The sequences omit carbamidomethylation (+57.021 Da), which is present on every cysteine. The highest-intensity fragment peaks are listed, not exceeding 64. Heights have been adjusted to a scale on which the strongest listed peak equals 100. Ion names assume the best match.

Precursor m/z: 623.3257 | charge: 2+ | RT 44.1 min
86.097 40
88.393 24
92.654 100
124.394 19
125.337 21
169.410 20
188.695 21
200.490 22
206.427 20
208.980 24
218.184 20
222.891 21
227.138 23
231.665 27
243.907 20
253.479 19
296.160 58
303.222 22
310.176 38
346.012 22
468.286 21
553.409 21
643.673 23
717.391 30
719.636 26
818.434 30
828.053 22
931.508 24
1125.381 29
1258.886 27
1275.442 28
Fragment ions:
717.391 y6
818.434 y7 +T
931.508 y8 +L
86.097 L/I immonium
Sequences that fit:
1. EANLTTEALQR (probable, 90%)
Modifications: none; Precursor mass error: +0.6 ppm; Backbone bonds with an ion: 3 of 10; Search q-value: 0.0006; From protein: Microtubule actin crosslinking factor 1 (MACF1, A0A671XC21); Location: 3479-3489; Neutral mass: 1244.637 Da; Order not shown by the fragments: E1-N3, T6-R11

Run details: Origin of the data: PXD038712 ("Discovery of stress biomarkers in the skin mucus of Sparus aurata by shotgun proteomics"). Source organism: Sparus aurata. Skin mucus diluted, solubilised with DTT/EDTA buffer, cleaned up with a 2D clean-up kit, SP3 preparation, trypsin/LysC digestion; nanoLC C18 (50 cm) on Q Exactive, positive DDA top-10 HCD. Experimental condition: material: skin mucus; treatment: hypoxia. The sample was digested using trypsin. Spectrometer: Q Exactive.